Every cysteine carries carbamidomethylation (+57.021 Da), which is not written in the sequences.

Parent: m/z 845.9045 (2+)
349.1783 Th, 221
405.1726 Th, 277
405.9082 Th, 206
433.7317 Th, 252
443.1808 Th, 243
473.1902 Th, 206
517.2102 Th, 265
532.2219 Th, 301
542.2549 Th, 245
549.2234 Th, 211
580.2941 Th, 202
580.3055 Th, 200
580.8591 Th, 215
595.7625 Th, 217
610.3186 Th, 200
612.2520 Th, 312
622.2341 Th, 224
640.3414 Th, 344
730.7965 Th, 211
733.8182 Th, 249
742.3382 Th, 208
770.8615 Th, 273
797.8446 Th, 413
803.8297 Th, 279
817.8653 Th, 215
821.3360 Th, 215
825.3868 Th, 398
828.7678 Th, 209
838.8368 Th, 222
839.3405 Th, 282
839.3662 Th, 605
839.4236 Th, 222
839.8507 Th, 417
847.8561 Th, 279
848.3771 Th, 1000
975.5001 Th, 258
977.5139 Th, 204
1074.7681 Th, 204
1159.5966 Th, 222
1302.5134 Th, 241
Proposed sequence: SDISEPSPESSILSSR
P(correct): 45%
Other possibilities: another sequence or form (55%)
Observed mass: 1689.794 Da
Fragment annotation:
ion	m/z
y3	349.1783
y9	975.5001
y11	1159.5966
y11++	580.3055
b5	532.2219

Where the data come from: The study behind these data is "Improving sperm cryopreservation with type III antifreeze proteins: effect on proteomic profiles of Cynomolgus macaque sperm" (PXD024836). Experimental condition: organism: Macaca fascicularis; material: sperm. Protease for the digest: trypsin. The mass spectrometer used for acquisition was timsTOF Pro.